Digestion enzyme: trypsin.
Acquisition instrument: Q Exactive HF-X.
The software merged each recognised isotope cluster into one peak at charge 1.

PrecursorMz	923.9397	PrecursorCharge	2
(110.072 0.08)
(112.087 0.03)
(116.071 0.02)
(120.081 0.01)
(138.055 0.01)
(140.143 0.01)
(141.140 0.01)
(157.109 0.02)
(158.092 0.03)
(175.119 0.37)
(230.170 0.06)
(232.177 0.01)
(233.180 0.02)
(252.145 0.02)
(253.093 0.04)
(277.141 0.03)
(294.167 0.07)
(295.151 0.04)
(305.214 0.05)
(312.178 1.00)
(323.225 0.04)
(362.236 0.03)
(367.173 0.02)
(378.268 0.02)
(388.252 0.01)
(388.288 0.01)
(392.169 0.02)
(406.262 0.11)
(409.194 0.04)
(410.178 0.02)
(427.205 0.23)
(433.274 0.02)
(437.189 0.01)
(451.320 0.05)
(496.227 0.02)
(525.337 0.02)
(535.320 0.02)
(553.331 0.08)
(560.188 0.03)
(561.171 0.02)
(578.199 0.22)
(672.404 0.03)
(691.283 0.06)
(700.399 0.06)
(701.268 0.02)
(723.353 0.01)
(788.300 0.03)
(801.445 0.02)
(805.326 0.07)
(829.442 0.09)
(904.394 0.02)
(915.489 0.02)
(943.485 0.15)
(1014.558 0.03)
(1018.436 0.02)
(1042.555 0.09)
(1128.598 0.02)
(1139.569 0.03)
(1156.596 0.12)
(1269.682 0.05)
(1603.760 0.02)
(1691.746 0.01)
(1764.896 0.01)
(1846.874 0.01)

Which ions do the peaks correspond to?
mz,ion
175.119,y1+ +R
312.178,y2+ +H
427.205,y3+ +D
578.199,y4+ +C[Trioxidation]
691.283,y5+ +L
805.326,y6+ +N
904.394,y7+ +V
1018.436,y8+ +N
406.262,b1+ +[TMTpro]-T
553.331,b2+ +F
700.399,b3+ +F
829.442,b4+ +E
943.485,b5+ +N
1042.555,b6+ +V
1156.596,b7+ +N
1269.682,b8+ +L
157.109,y1-H2O+
158.092,y1-NH3+
294.167,y2-H2O+
295.151,y2-NH3+
409.194,y3-H2O+
410.178,y3-NH3+
560.188,y4-H2O+
561.171,y4-NH3+
788.300,y6-NH3+
535.320,b2-H2O+
1139.569,b7-NH3+
378.268,a1+
525.337,a2+
672.404,a3+
801.445,a4+
915.489,a5+
1014.558,a6+
1128.598,a7+
1846.874,prec+
253.093,int. DH
110.072,imm. H
112.087,imm. R-NH3
120.081,imm. F
305.214,tag ion

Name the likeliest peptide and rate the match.
[TMTpro]-TFFENVNLC[Trioxidation]DHR
Match confidence: 90%

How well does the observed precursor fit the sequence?
Calculated m/z: 923.9393; error: +0.4 ppm.

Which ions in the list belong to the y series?
y1, y2, y3, y4, y5, y6, y7 and y8.